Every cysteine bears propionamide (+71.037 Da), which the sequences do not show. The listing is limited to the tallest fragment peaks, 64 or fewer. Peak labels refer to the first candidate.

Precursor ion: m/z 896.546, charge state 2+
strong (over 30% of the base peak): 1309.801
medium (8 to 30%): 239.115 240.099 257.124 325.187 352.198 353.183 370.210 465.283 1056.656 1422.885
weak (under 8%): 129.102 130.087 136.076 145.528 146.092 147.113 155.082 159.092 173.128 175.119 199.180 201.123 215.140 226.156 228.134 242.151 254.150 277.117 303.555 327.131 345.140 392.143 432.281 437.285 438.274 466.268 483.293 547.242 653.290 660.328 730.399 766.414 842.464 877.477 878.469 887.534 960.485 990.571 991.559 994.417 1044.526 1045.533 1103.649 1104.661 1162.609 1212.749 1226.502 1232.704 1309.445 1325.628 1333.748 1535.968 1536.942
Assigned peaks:
155.082: internal-PG
175.119: y1
239.115: b2-18
240.099: b2-17
242.151: internal-QL
254.150: internal-PGV
257.124: b2
352.198: b3-18
353.183: b3-17
370.210: b3
465.283: b4-18
466.268: b4-17
483.293: b4
887.534: precursor-18^2
1056.656: y9
1212.749: y11
1309.801: y12
1422.885: y13
1535.968: y14
Call: QQLIPGVPFLLQALVR
Reliability: 90%
Not ruled out: none
Modifications: none; Intensity explained: 66%; Bonds covered: 6 of 15; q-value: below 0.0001

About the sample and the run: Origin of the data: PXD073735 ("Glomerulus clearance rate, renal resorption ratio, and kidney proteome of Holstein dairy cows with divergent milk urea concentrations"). Species sampled: Bos taurus. Experimental condition: strain: German Holstein; material: kidney cortex and medulla; medium: total mixed ration, 15% crude protein. Proteins were proteolysed with trypsin. Source instrument: Q Exactive HF.